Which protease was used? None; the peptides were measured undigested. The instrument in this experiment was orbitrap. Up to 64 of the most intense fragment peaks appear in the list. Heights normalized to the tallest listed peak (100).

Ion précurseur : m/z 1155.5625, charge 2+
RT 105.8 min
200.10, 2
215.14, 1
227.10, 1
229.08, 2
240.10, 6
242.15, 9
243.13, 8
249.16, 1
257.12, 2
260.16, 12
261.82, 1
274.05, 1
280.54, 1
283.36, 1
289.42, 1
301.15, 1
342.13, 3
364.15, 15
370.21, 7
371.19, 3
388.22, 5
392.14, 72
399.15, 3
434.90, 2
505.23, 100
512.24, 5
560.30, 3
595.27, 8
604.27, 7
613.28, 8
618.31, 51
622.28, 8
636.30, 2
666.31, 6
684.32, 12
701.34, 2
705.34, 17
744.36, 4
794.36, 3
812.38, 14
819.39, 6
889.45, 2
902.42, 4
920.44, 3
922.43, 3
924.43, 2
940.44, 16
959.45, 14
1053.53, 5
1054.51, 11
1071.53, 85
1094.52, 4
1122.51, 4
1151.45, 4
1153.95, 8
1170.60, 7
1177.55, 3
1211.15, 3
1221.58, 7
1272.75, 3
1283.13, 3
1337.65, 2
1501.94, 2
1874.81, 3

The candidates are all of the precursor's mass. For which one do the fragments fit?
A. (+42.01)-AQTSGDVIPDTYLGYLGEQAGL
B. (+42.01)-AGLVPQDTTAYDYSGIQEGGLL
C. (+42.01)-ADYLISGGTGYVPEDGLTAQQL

Candidate C. Matched b and y ions: 2 for A, 0 for B and 12 for C.

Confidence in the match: very high
Interpreted peaks: 200.10 int(AQ); 215.14 int(LT); 227.10 int(PE); 229.08 b2; 242.15 y2-H2O; 243.13 y2-NH3; 257.12 int(QQ); 260.16 y2; 301.15 int(TAQ); 342.13 int(PED); 364.15 a3; 370.21 y3-H2O; 371.19 y3-NH3; 388.22 y3; 392.14 b3; 399.15 int(PEDG); 505.23 b4; 512.24 int(PEDGL); 560.30 y5; 613.28 int(PEDGLT); 618.31 b5; 705.34 b6; 744.36 b7-H2O; 819.39 b8; 902.42 b9-H2O; 920.44 b9; 959.45 b10-H2O; 1053.53 y10-H2O; 1054.51 y10-NH3; 1071.53 y10; 1122.51 b11-H2O; 1170.60 y11; 1221.58 b12-H2O